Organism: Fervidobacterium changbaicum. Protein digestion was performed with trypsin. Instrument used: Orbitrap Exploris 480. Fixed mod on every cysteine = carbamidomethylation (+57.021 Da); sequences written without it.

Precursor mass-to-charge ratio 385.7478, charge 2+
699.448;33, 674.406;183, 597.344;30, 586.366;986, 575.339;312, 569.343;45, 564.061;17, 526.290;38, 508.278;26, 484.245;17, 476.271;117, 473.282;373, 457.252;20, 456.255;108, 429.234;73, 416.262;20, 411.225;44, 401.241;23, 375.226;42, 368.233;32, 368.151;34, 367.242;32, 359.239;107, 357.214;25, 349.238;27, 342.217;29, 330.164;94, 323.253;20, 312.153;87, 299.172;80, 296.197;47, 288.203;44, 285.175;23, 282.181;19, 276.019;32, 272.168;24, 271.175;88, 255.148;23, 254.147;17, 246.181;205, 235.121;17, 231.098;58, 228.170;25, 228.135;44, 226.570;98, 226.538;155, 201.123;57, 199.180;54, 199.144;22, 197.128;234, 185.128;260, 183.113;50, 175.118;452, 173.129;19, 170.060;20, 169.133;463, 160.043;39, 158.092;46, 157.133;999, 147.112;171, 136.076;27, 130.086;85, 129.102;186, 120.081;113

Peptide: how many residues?
It has 7 residues.

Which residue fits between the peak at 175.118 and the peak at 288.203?
Observed 113.085, residue mass 113.084, matched to leucine or isoleucine (L/I).

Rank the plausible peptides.
* AILNALR, 99%

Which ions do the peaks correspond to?
175.118	y1
288.203	y2
359.239	y3
473.282	y4
586.366	y5
699.448	y6
185.128	b2
158.092	y1-NH3
271.175	y2-NH3
456.255	y4-NH3
569.343	y5-NH3
285.175	y5-NH3²⁺
157.133	a2
228.135	int LN
299.172	int LNA

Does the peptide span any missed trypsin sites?
No site was missed.

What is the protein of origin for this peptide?
Reverse gyrase (rgy, A0ABX5QV74), residues 735 to 741.